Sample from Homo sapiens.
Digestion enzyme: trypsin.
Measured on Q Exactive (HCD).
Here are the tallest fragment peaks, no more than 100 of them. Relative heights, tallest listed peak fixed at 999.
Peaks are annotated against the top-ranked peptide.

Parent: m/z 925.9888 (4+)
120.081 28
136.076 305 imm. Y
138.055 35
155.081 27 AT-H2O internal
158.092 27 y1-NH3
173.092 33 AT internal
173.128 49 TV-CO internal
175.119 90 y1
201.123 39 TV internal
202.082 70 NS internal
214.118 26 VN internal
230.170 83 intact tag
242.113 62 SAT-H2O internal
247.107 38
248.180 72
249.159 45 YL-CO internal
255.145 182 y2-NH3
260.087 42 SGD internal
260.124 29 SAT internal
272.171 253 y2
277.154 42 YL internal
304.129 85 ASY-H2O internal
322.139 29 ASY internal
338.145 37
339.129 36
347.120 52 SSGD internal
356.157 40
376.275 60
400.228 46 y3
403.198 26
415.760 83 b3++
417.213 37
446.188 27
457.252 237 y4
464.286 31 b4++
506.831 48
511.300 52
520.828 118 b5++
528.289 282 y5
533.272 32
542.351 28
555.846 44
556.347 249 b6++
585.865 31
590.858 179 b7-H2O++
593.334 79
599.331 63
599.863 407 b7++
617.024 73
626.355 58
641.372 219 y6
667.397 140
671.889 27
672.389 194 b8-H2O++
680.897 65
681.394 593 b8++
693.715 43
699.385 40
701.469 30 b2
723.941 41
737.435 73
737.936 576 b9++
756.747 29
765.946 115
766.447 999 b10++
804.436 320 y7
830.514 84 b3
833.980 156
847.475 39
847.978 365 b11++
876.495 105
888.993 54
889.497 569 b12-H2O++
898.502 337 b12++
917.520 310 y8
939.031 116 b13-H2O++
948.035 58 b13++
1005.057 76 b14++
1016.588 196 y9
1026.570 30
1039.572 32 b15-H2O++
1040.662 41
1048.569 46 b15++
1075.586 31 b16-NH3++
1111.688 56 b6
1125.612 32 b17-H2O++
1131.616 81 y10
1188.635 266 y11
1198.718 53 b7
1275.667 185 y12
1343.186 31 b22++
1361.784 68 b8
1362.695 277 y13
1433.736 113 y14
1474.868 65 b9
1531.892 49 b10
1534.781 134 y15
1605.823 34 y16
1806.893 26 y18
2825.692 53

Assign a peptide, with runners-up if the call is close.
[TMT6plex]-K[TMT6plex]NEPLASYLGYTVNSATASSGDVLYIAGQPR
Certainty: strong, 90%
Competing matches: none close

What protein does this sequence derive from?
Integrin alpha-1 (ITGA1, P56199), residues 428 to 458.

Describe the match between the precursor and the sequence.
-6.8 ppm, based on a calculated m/z of 925.9951.

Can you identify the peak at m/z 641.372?
What appears at m/z 641.372 is y6, namely the last 6 residues (IAGQPR), charge 1+.